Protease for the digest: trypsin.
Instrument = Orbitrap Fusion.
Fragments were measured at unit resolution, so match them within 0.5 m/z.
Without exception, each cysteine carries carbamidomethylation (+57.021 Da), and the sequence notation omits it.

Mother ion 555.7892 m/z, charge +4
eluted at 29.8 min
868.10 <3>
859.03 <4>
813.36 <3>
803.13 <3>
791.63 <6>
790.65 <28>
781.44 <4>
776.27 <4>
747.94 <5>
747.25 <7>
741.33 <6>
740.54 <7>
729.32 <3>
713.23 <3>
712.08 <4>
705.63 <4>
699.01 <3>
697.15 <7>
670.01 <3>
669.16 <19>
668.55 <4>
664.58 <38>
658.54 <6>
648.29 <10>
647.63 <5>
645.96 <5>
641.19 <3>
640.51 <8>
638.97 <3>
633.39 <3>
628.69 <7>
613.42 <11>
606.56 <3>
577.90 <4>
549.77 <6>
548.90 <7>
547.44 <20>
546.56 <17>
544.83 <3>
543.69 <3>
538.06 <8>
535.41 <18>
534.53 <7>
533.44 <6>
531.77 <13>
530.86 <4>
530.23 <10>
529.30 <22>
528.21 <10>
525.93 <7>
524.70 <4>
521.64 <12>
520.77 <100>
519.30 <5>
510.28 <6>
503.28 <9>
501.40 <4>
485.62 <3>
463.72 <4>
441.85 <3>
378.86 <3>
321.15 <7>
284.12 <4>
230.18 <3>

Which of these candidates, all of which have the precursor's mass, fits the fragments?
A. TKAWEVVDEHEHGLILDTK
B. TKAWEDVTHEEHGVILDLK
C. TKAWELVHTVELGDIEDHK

Answer: C

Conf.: 99%
Fragment ions: {"b2": 230.18, "y4": 528.21, "b11^2": 648.29, "y17^3": 664.58, "b6": 729.32, "b14^2": 790.65, "y7": 813.36}